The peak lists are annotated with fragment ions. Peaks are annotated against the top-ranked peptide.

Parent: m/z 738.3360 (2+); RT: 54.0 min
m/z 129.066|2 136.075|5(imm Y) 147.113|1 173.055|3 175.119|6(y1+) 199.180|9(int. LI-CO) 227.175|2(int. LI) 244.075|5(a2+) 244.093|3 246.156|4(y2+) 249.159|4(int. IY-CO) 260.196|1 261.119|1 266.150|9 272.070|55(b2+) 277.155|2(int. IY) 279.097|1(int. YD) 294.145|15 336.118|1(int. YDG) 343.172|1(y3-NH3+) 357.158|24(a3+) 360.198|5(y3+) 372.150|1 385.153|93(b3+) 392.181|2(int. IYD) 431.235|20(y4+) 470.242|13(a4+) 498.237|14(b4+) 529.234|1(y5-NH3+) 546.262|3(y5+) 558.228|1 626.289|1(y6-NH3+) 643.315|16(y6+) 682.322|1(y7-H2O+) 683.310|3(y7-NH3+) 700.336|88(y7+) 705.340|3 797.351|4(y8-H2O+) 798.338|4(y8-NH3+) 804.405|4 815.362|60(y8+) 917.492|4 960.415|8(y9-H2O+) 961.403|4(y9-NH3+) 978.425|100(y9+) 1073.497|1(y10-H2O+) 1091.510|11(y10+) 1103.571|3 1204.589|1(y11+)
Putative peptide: (pyro)-QC(cam)LIYDGPDANAR
Reliability: 99%
Mods: cyclisation to pyroglutamate on the N-terminus and carbamidomethylation on C2; Elemental formula: C62H94N18O22S; Explained intensity: 92%; Cleavages seen: 11 of 12; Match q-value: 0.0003; Stretches of unproven order: Q1-C2
Probably co-isolated: DGAQWLVDNTDIK/2 at m/z 737.87, with y1+ 147.11, b2+ 173.06, b3+ 244.09, y2+ 260.20, b4+ 372.15, b5+ 558.23, y6+ 705.34, y7+ 804.41, y8+ 917.49, y9+ 1103.57

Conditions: Sample details: organism: Brassica napus; material: rapeseed protein isolate; extract: alkaline extraction, acid precipitation, soluble at pH 7.2, ultrafiltration 3 kDa. The sample was digested using trypsin. The spectra come from Orbitrap Exploris 480, and fragmentation was by HCD.